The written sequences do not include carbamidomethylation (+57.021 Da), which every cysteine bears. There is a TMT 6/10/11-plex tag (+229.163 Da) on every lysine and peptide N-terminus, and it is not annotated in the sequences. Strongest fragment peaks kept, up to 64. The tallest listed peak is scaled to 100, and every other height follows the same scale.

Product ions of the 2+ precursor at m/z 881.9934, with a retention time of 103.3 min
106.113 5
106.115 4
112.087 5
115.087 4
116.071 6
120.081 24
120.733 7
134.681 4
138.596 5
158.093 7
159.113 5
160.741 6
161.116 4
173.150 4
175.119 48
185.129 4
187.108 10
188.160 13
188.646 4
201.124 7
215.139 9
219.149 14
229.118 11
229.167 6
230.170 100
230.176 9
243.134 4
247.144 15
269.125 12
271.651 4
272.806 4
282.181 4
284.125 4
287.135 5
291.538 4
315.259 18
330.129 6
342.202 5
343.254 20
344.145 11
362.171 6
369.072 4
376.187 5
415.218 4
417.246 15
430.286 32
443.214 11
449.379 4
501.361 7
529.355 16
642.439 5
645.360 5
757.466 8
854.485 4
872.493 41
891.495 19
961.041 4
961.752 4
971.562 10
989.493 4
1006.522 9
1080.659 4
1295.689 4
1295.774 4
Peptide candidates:
- LSVLDDVFVELER (0.99)
Elemental formula: C77[13C]4H132N17[15N]O25
Calculated monoisotopic mass: 1761.9716 Da
Mass error: +0.4 ppm
Bond coverage: 10 of 12
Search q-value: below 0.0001
Observed mass: 1761.972 Da
Stretches of unproven order: V9-E10, L11-E12
Ions assigned: 112.087: R-NH3 immonium, 120.081: F immonium, 158.093: y1-NH3, 159.113: int SV-CO, 175.119: y1, 187.108: int SV, 201.124: int LD-CO, 215.139: int EL-CO, 219.149: int VF-CO, 229.118: int LD, 230.170: whole tag, 243.134: int EL, 247.144: int VF, 287.135: y2-NH3, 315.259: a1, 330.129: int DDV, 342.202: int VEL, 343.254: b1, 344.145: int LDD, 362.171: int DVF, 376.187: int FVE, 415.218: int SVLD, 417.246: y3, 430.286: b2, 443.214: int VLDD, 501.361: a3, 529.355: b3, 642.439: b4, 645.360: y5, 757.466: b5, 854.485: b6-H2O, 872.493: b6, 891.495: y7, 971.562: b7, 989.493: y8-NH3, 1006.522: y8

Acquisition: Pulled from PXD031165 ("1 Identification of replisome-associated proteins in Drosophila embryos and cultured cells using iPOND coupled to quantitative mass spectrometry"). Sample from Drosophila melanogaster. Conditions of this sample: material: whole embryos; time: 3-5 h after egg laying (post-MZT); extract: iPOND streptavidin pull-down of EdU-labelled nascent chromatin; multiplexed conditions: EdU pulse and thymidine chase replicates. Peptides were generated by digestion with trypsin. MS2 fragmentation method: HCD.